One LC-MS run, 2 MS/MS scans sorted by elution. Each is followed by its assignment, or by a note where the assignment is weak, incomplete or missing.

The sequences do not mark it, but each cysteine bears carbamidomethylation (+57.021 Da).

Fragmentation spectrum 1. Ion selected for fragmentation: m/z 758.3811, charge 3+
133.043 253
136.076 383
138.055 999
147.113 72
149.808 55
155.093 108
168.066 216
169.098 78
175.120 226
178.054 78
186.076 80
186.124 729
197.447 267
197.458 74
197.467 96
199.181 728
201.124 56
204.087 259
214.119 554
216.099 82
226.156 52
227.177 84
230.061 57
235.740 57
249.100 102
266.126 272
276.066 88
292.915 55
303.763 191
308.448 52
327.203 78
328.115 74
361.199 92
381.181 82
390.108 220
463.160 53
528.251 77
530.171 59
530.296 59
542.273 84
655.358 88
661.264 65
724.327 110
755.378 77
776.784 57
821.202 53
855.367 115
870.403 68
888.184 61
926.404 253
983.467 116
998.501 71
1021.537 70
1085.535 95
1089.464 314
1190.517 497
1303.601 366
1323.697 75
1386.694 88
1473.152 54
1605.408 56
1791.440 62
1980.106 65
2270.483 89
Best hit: IICDNTGITTVSKN[Deamidated]NIFM[Oxidation]SK (0.85)
Molecular formula: C96H161N25O34S2 | Protein: Myeloperoxidase (MPO, F7BZ88)
Peak labels: 147.113 = y1, 381.181 = y3, 528.251 = y4, 755.378 = y6, 870.403 = y7, 998.501 = y8, 1085.535 = y9, 1386.694 = y12, 227.177 = b2, 1021.537 = y9-64, 199.181 = a2, 133.043 = imm C(cam)

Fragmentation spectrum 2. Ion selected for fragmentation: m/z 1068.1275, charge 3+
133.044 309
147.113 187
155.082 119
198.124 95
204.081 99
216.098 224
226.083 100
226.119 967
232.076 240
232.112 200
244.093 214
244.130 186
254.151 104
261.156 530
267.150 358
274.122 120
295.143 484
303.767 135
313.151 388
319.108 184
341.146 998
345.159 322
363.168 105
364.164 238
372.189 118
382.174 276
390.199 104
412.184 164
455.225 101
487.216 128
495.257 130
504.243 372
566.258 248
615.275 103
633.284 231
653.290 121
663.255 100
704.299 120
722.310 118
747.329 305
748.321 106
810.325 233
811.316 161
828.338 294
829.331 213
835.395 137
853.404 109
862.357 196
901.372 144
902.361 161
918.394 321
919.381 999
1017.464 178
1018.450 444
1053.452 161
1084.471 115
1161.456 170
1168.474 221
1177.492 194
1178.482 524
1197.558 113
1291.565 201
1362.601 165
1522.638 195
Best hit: FFSQSCAPGADPQSSLCALCVGN[Deamidated]NENENK (0.70); or FFSQSCAPGADPQSSLCALCVGNN[Deamidated]ENENK (0.30)
The fragments leave the site open.
Protein: Lactotransferrin (LTF, O77811)
Peak labels (top candidate): 147.113 = y1, 261.156 = y2, 390.199 = y3, 504.243 = y4, 633.284 = y5, 747.329 = y6, 862.357 = y7, 919.381 = y8, 1018.450 = y9, 1178.482 = y10, 1291.565 = y11, 1362.601 = y12, 1522.638 = y13, 295.143 = b2, 382.174 = b3, 828.338 = b7, 1053.452 = b10, 1168.474 = b11, 244.130 = y2-17, 372.189 = y3-18, 487.216 = y4-17, 615.275 = y5-18, 901.372 = y8-18, 902.361 = y8-17, 1161.456 = y10-17, 364.164 = b3-18, 810.325 = b7-18, 811.316 = b7-17, 267.150 = a2, 155.082 = int. PG, 198.124 = int. PQ-28, 204.081 = int. CA-28, 216.098 = int. SQ, 226.083 = int. NE-18, 226.119 = int. PQ, 232.076 = int. CA, 244.093 = int. NE, 274.122 = int. LC, 313.151 = int. PQS, 319.108 = int. SCA, 341.146 = int. DPQ, 345.159 = int. LCA, 363.168 = int. FSQ, 412.184 = int. ADPQ, 566.258 = int. PGADPQ, 133.044 = imm C(cam)

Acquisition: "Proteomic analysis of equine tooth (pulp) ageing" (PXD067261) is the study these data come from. Source species: Equus caballus. Label-free proteomics of horse cheek tooth dental pulp to characterise protein changes with ageing and dental disease. Teeth came from mature adult, old healthy and diseased (apical infection) horses, with old healthy teeth as age-matched controls for disease. nanoLC C18 90-min gradient, Q Exactive HF data-dependent top-16 HCD, label-free quantification. Sample details: material: dental pulp of cheek tooth; extract: guanidine hydrochloride extract. Digestion enzyme: trypsin. Measured on Q Exactive HF.